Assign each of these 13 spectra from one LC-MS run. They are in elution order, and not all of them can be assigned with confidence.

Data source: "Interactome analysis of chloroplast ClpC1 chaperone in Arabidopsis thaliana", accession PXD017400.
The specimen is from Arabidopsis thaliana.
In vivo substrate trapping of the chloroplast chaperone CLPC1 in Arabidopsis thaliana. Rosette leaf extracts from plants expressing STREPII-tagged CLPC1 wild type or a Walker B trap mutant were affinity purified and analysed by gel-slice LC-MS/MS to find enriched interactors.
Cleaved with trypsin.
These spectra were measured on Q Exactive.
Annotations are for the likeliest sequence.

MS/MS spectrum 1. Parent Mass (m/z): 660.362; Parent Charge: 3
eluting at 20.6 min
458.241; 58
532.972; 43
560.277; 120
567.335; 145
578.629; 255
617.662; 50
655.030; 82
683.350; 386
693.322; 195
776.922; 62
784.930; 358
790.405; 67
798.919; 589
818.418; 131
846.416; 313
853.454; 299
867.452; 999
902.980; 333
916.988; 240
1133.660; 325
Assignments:
m/z 1133.660: y9
m/z 567.335: y9^2
m/z 458.241: b4
m/z 683.350: b7 +PAG
m/z 846.416: b8 +Y
m/z 798.919: b14^2
m/z 867.452: b15^2 +H
m/z 916.988: b16^2 +V
m/z 902.980: y16-H2O^2
m/z 790.405: b14-NH3^2
m/z 818.418: a8
Suggested sequence: RAETPAGYPC[+57.0215]IR[+14.0157]PIHVK
Confidence: speculative

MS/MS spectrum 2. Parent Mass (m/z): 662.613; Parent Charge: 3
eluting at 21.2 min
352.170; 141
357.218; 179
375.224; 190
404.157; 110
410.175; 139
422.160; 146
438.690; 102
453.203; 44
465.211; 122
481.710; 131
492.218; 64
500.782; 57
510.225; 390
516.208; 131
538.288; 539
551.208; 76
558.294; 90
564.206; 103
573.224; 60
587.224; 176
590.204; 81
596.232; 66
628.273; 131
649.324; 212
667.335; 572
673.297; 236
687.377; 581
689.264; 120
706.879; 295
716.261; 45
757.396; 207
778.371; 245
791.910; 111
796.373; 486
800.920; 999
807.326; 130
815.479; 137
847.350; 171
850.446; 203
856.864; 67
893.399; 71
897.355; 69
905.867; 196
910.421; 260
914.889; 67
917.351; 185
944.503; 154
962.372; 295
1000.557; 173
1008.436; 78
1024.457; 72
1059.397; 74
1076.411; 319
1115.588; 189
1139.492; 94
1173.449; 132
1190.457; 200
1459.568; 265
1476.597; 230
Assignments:
m/z 375.224: y3 +EVK
m/z 538.288: y4 +Y
m/z 667.335: y5 +E
m/z 796.373: y6 +E
m/z 910.421: y7 +N
m/z 1024.457: y8 +N
m/z 1139.492: y9 +D
m/z 847.350: b7
m/z 962.372: b8 +D
m/z 1076.411: b9 +N
m/z 1190.457: b10 +N
m/z 357.218: y3-H2O
m/z 649.324: y5-H2O
m/z 778.371: y6-H2O
m/z 893.399: y7-NH3
m/z 1059.397: b9-NH3
m/z 1173.449: b10-NH3
m/z 587.224: b10-NH3^2
m/z 716.261: b12-NH3^2
m/z 422.160: int(EEY)
Suggested sequence: ATDVHYC[+57.0215]DNNEEYEVK
Confidence: good
Modifications: carbamidomethylation on C7
Elemental formula: C83H120N22O33S
Share of listed intensity explained: 40%
Specificity: one end was not made by the enzyme

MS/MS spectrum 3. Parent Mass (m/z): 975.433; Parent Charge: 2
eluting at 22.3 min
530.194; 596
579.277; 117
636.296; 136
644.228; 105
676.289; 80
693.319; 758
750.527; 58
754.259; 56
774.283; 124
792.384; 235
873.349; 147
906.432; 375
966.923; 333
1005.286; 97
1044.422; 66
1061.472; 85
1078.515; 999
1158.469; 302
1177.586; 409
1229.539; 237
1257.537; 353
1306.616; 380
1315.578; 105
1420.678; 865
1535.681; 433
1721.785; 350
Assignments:
m/z 579.277: y6
m/z 636.296: y7 +G
m/z 693.319: y8 +G
m/z 792.384: y9 +V
m/z 906.432: y10 +N
m/z 1078.515: y12 +TA
m/z 1177.586: y13 +V
m/z 1306.616: y14 +E
m/z 1420.678: y15 +N
m/z 530.194: b5
m/z 644.228: b6 +N
m/z 1044.422: b10
m/z 1158.469: b11 +N
m/z 1257.537: b12 +V
m/z 676.289: y8-NH3
m/z 1061.472: y12-NH3
m/z 966.923: p-NH3^2
Suggested sequence: M[+15.9949]VGEN[-17.0265]NEVTANVGGGSSSNK
Confidence: speculative
Competing matches: M[+15.9949]VGENN[-17.0265]EVTANVGGGSSSNK (speculative)

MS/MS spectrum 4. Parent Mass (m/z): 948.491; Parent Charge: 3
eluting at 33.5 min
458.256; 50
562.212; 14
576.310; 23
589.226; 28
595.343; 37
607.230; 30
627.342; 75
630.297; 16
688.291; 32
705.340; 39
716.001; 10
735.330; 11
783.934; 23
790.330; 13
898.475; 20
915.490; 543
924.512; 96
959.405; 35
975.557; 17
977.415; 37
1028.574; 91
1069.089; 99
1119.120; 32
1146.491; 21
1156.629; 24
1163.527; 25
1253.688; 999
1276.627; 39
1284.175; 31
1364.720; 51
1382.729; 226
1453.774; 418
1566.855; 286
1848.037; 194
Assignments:
m/z 576.310: y5
m/z 705.340: y6 +E
m/z 915.490: y8 +PI
m/z 458.256: y8^2
m/z 1028.574: y9 +I
m/z 1156.629: y10 +Q
m/z 1253.688: y11 +P
m/z 627.342: y11^2
m/z 1382.729: y12 +E
m/z 1453.774: y13 +A
m/z 1566.855: y14 +I
m/z 783.934: y14^2
m/z 1848.037: y17 +PAI
m/z 924.512: y17^2
m/z 1069.089: y20^2 +TST
m/z 607.230: b5
m/z 1163.527: b11
m/z 1276.627: b12 +I
m/z 898.475: y8-NH3
m/z 1364.720: y12-H2O
m/z 589.226: b5-H2O
m/z 688.291: b6-H2O
m/z 790.330: b7-NH3
m/z 977.415: b9-H2O
m/z 1146.491: b11-NH3
m/z 595.343: int(PAIIAE)
Suggested sequence: FEDNTVTSTPAIIAEPQIPIESDKAR via the M+1 peak
Confidence: firm
Modifications: none
Elemental formula: C124H200N32O44
Share of listed intensity explained: 95%

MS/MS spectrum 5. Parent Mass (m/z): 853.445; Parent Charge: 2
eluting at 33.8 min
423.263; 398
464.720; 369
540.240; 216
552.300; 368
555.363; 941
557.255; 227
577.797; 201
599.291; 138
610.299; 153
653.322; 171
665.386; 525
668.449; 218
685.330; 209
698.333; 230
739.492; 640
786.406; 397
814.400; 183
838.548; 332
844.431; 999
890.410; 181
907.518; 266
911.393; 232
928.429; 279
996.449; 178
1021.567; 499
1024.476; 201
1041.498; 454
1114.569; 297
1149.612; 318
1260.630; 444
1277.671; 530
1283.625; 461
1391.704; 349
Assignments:
m/z 423.263: y3 +YLK
m/z 552.300: y4 +E
m/z 665.386: y5 +L
m/z 907.518: y7 +EI
m/z 1021.567: y8 +N
m/z 1149.612: y9 +Q
m/z 1277.671: y10 +Q
m/z 1391.704: y11 +N
m/z 685.330: b6
m/z 928.429: b8 +NE
m/z 1041.498: b9 +I
m/z 577.797: b10^2 +L
m/z 1283.625: b11 +E
m/z 1260.630: y10-NH3
m/z 540.240: b5-NH3
m/z 911.393: b8-NH3
m/z 1024.476: b9-NH3
m/z 844.431: p-H2O^2
Suggested sequence: K[+27.9949]SANQQNEILEYLK
Confidence: tentative
Competing matches: KS[+27.9949]ANQQNEILEYLK (speculative); [+27.9949]-KSANQQNEILEYLK (speculative)

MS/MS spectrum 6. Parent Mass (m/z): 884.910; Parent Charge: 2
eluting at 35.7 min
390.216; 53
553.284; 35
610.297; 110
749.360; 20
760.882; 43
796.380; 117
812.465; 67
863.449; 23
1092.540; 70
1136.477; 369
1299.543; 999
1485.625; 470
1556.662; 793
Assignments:
m/z 390.216: y3 +SQR
m/z 553.284: y4 +Y
m/z 610.297: y5 +G
m/z 796.380: y6 +W
m/z 1136.477: y9 +D[-18.0106]NE
m/z 1299.543: y10 +Y
m/z 1485.625: y11 +W
m/z 1556.662: y12 +A
Suggested sequence: VIAWYD[-18.0106]NEWGYSQR
Confidence: fair
Competing matches: VIAWYDNE[-18.0106]WGYSQR (speculative)

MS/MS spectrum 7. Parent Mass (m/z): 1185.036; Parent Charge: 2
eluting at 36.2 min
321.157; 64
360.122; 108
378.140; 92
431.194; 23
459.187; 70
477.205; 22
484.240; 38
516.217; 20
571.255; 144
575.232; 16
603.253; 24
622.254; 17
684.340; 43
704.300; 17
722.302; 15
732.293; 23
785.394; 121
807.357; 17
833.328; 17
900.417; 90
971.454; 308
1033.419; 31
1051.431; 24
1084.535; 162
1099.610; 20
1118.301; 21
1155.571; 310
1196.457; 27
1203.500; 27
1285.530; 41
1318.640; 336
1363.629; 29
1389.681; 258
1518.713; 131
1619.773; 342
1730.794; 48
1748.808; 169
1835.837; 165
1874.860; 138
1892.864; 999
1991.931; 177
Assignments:
m/z 321.157: y2 +C[+71.0371]K
m/z 571.255: y4 +SY
m/z 684.340: y5 +I
m/z 785.394: y6 +T
m/z 900.417: y7 +D
m/z 971.454: y8 +A
m/z 1084.535: y9 +I
m/z 1155.571: y10 +A
m/z 1318.640: y11 +Y
m/z 1389.681: y12 +A
m/z 1518.713: y13 +E
m/z 1619.773: y14 +T
m/z 1748.808: y15 +E
m/z 1835.837: y16 +S
m/z 1892.864: y17 +G
m/z 1991.931: y18 +V
m/z 378.140: b3 +M[+15.9949]ET
m/z 477.205: b4 +V
m/z 1051.431: b10
m/z 1285.530: b12 +YA
m/z 1730.794: y15-H2O
m/z 1874.860: y17-H2O
m/z 360.122: b3-H2O
m/z 459.187: b4-H2O
m/z 516.217: b5-H2O
m/z 603.253: b6-H2O
m/z 732.293: b7-H2O
m/z 833.328: b8-H2O
m/z 1033.419: b10-H2O
Suggested sequence: M[+15.9949]ETVGSETEAYAIADTISYC[+71.0371]K
Confidence: fair

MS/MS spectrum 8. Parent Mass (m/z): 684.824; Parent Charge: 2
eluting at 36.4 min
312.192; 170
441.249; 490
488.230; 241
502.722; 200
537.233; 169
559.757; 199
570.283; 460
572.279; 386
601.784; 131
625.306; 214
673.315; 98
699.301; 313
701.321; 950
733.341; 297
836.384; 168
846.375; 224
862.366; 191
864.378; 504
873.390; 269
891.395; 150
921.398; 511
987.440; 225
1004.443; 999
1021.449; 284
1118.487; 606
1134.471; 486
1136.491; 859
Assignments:
m/z 572.279: b5
m/z 701.321: b6 +E
m/z 864.378: b7 +Y
m/z 921.398: b8 +G
m/z 1136.491: b10 +TN
m/z 488.230: y5-NH3
m/z 846.375: b7-H2O
m/z 1004.443: b9-H2O
m/z 1118.487: b10-H2O
m/z 836.384: a7
m/z 312.192: int(PTL)
m/z 733.341: int(PTLEEY)
Suggested sequence: MPTLEEYGTNLT
Confidence: fair

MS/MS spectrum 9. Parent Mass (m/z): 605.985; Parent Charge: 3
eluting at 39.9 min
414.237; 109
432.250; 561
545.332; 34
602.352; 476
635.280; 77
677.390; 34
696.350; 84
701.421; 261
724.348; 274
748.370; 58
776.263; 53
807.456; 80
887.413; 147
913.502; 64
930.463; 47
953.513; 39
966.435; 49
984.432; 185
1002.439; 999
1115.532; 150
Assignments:
m/z 432.250: y4
m/z 545.332: y5 +I
m/z 602.352: y6 +G
m/z 701.421: y7 +V
m/z 724.348: b7
m/z 887.413: b8 +Y
m/z 1002.439: b9 +D
m/z 1115.532: b10 +I
m/z 414.237: y4-H2O
m/z 984.432: b9-H2O
m/z 696.350: a7
Suggested sequence: LLSSGELYDIVGIPTSK, carrying an aluminium ion in place of three protons (+23.958 Da) at an undetermined site
Confidence: tentative

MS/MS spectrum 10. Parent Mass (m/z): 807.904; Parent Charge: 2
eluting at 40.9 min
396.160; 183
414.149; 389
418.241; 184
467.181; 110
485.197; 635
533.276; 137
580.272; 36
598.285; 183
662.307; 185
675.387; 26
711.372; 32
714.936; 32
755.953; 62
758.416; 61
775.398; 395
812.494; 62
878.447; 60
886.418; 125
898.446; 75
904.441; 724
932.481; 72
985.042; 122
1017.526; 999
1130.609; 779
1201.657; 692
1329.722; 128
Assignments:
m/z 418.241: y4
m/z 533.276: y5 +D
m/z 662.307: y6 +E
m/z 775.398: y7 +L
m/z 904.441: y8 +E
m/z 1017.526: y9 +L
m/z 1130.609: y10 +L
m/z 1201.657: y11 +A
m/z 1329.722: y12 +Q
m/z 485.197: b4
m/z 598.285: b5 +L
m/z 711.372: b6 +L
m/z 886.418: y8-H2O
m/z 467.181: b4-H2O
m/z 580.272: b5-H2O
Suggested sequence: [+27.9949]-EQQALLELEDTAAR
Confidence: fair

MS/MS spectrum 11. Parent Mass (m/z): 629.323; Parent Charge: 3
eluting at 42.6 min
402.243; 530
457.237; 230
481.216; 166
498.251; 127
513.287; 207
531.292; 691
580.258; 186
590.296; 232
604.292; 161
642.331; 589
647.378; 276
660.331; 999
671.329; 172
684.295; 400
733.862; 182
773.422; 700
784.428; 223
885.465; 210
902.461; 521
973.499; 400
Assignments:
m/z 402.243: y3 +LNR
m/z 531.292: y4 +E
m/z 660.331: y5 +E
m/z 773.422: y6 +I
m/z 902.461: y7 +E
m/z 973.499: y8 +A
m/z 671.329: b5
m/z 784.428: b6 +L
m/z 457.237: b7^2 +E
m/z 513.287: y4-H2O
m/z 642.331: y5-H2O
m/z 733.862: b12-H2O^2
Suggested sequence: KYIELLEAEIEELNR and an aluminium ion in place of three protons (+23.958 Da), position not fixed by the fragments
Confidence: good

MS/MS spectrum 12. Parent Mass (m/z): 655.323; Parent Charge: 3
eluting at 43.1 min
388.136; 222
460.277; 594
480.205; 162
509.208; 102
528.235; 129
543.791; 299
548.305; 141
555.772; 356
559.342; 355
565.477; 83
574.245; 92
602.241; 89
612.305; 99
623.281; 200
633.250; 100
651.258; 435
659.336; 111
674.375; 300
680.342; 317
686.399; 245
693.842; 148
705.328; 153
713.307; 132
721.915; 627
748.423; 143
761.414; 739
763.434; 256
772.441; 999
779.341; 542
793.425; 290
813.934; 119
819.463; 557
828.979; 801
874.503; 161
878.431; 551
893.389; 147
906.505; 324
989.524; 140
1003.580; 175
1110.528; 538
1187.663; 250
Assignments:
m/z 460.277: y4
m/z 559.342: y5 +V
m/z 674.375: y6 +D
m/z 761.414: y7 +S
m/z 874.503: y8 +L
m/z 1110.528: y10 +PD[+23.9581]
m/z 555.772: y10^2
m/z 612.305: y11^2 +L
m/z 693.842: y12^2 +Y
m/z 651.258: int(PD[+23.9581]LSDV)
Suggested sequence: FETLSYLPDLSDVELAK + an aluminium ion in place of three protons (+23.958 Da) (site open)
Confidence: good

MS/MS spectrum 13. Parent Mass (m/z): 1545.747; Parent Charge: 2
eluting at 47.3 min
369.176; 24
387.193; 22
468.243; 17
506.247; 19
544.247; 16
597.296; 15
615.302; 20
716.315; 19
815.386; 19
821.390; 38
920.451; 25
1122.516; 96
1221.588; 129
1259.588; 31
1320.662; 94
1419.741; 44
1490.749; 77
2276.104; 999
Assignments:
m/z 506.247: y4
m/z 821.390: y7 +SEV
m/z 920.451: y8 +V
m/z 1122.516: y10 +SD
m/z 1221.588: y11 +V
m/z 1320.662: y12 +V
m/z 1419.741: y13 +V
m/z 1490.749: y14 +A
m/z 2276.104: y21
m/z 387.193: b4
m/z 615.302: b6 +VE
m/z 815.386: b8 +AE
m/z 369.176: b4-H2O
m/z 468.243: b5-H2O
m/z 597.296: b6-H2O
Suggested sequence: AESVVEAEPETTDIEAVVVSDVSEVTEEK
Confidence: good
Modifications: none
Elemental formula: C130H212N30O56
Share of listed intensity explained: 96%
Specificity: one end was not made by the enzyme